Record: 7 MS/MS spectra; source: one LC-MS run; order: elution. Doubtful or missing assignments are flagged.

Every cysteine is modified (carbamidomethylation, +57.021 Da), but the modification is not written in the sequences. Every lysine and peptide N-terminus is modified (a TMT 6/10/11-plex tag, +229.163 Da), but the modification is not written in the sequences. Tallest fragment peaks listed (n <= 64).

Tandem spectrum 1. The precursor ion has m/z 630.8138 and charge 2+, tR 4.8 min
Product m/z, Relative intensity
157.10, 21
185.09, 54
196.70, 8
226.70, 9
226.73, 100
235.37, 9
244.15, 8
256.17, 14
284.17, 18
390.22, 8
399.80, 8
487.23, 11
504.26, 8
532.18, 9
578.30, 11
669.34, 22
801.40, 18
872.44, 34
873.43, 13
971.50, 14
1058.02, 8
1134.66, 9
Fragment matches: -
Sequence: not identified

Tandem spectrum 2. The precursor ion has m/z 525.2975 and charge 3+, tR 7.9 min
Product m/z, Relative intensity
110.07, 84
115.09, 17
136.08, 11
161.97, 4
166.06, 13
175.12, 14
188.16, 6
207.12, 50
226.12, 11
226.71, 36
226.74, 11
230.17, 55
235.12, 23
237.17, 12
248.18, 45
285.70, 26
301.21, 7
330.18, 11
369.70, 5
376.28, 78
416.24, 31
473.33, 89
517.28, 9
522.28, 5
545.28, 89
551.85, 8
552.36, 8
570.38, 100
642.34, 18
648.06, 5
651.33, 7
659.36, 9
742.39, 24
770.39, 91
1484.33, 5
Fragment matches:
570.38	y3
770.39	b5
545.28	b3
473.33	y2
110.07	immonium H
376.28	y1
230.17	tag ion
207.12	PH-CO internal
416.24	b2
285.70	y3^2
742.39	a5
235.12	PH internal
642.34	b4
237.17	y2^2
226.12	PQ internal
517.28	a3
301.21	b1
Sequence: ADEPQPHPPK
Confidence in the match: high
Elemental formula: C65[13C]8H114N16[15N]2O20
Monoisotopic mass: 1572.8666 Da
Order taken from the database: P6-H7

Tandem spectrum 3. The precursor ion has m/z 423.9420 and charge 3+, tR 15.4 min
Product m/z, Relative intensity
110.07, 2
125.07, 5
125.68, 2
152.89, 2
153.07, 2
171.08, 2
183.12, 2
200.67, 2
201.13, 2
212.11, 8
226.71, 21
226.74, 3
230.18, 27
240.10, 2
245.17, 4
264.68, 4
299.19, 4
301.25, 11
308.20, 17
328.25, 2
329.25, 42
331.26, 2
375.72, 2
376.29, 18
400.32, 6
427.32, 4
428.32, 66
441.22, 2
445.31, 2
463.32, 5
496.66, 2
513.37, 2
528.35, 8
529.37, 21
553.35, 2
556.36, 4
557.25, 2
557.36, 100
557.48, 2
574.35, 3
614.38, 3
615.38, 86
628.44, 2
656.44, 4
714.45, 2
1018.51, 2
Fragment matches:
557.36	b3
428.32	b2
329.25	b1
230.18	tag ion
529.37	a3
376.29	y1
301.25	a1
400.32	a2
656.44	b4
299.19	y3-NH3^2
183.12	VT-H2O internal
201.13	VT internal
628.44	a4
110.07	immonium H
Sequence: VVEVTHK
Confidence in the match: moderate

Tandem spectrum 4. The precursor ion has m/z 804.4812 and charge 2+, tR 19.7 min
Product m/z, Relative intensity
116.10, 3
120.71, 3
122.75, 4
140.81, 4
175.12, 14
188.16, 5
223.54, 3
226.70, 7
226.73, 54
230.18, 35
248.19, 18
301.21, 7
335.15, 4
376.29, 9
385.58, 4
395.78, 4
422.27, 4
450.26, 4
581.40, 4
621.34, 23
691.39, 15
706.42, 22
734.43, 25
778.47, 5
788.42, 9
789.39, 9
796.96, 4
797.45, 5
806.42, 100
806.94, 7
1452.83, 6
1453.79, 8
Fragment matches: -
Sequence: none found

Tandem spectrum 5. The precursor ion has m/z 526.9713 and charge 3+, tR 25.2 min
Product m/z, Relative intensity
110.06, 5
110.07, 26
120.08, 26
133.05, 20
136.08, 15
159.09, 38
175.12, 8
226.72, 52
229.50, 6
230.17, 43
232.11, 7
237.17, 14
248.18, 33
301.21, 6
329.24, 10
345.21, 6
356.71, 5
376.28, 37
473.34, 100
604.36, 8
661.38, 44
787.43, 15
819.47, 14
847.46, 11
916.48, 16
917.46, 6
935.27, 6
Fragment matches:
473.34	y2
661.38	b5
230.17	tag ion
159.09	immonium W
376.28	y1
133.05	immonium C(cam)
237.17	y2^2
819.47	a6
847.46	b6
329.24	b1
604.36	b4
Sequence: VTSSGWCVPK
Confidence in the match: high
Elemental formula: C65[13C]8H117N15[15N]2O19S
Monoisotopic mass: 1577.8641 Da
Order taken from the database: T2-S4, C7-V8

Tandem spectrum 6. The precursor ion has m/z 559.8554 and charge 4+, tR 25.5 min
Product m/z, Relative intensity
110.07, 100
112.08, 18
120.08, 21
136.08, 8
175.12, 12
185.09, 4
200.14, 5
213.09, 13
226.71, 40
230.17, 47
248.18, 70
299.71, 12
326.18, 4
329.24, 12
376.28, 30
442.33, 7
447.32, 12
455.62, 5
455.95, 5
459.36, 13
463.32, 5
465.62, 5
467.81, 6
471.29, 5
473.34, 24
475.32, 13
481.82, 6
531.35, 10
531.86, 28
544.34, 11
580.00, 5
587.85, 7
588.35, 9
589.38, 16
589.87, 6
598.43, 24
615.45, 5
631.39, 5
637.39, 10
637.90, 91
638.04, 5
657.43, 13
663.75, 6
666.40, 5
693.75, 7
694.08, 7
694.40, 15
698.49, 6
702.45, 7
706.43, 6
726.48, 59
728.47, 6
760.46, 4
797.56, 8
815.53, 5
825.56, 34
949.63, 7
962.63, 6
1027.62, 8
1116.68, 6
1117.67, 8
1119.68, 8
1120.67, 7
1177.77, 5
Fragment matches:
110.07	immonium H
637.90	b8^2
726.48	y4
230.17	tag ion
825.56	y5
376.28	y1
473.34	y2
120.08	immonium F
589.38	b7^2
589.87	b7^2 M+1
962.63	y6
706.43	b9^2
481.82	y6^2
471.29	b9^3
1177.77	b7
Sequence: FSGSVKLPHVPRPK
Confidence in the match: low

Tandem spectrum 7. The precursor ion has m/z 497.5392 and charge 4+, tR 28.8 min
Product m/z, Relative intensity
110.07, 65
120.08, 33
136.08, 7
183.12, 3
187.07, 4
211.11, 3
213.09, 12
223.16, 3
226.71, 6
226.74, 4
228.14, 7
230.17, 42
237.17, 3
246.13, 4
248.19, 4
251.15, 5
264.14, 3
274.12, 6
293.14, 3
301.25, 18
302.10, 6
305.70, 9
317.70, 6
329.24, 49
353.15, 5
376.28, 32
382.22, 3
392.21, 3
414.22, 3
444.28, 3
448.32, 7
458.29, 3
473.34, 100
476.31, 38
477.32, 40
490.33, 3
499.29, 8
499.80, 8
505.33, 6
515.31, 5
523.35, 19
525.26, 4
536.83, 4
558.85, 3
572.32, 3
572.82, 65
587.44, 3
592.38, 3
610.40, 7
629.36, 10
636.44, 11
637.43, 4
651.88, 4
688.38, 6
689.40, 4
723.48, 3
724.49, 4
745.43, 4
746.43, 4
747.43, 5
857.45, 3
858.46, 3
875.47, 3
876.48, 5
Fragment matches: -
Sequence: unassigned

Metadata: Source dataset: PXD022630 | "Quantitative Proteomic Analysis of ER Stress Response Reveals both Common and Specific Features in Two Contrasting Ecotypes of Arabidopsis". The sample was taken from Arabidopsis thaliana. Sample details: material: whole seedlings. Cleaved with trypsin. Spectra were acquired by HCD fragmentation; the instrument was Q Exactive.